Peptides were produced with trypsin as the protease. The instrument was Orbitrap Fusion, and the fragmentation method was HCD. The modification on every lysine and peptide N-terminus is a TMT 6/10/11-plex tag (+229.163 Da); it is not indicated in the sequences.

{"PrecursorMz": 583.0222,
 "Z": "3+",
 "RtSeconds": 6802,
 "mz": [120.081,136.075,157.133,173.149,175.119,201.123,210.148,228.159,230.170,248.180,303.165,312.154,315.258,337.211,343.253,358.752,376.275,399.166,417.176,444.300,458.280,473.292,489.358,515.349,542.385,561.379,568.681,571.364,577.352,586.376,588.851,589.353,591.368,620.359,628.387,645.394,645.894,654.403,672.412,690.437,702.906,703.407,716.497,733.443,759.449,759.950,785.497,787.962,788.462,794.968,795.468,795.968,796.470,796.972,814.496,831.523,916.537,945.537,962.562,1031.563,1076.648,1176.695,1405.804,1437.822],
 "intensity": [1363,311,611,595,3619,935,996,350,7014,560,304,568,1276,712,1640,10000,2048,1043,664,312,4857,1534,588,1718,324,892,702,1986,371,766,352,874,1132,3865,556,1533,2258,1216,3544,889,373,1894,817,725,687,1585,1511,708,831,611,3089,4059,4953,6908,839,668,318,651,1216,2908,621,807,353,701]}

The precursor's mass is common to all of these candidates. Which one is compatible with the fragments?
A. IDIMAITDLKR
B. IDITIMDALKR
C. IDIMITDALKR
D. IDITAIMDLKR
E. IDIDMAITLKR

B fits best.

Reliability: 99%
Fragment assignments: 175.119 y1, 230.170 cleaved tag, 315.258 a1, 343.253 b1, 358.752 y4²⁺, 458.280 b2, 515.349 y2-NH3, 542.385 ALK internal, 571.364 b3, 577.352 p-NH3³⁺, 588.851 y8²⁺, 645.394 y9²⁺, 645.894 y9²⁺ 13C, 654.403 b4-H2O, 672.412 b4, 702.906 y10²⁺, 716.497 y4, 785.497 b5, 814.496 y5-NH3, 831.523 y5, 916.537 b6, 945.537 y6-NH3, 962.562 y6, 1031.563 b7, 1176.695 y8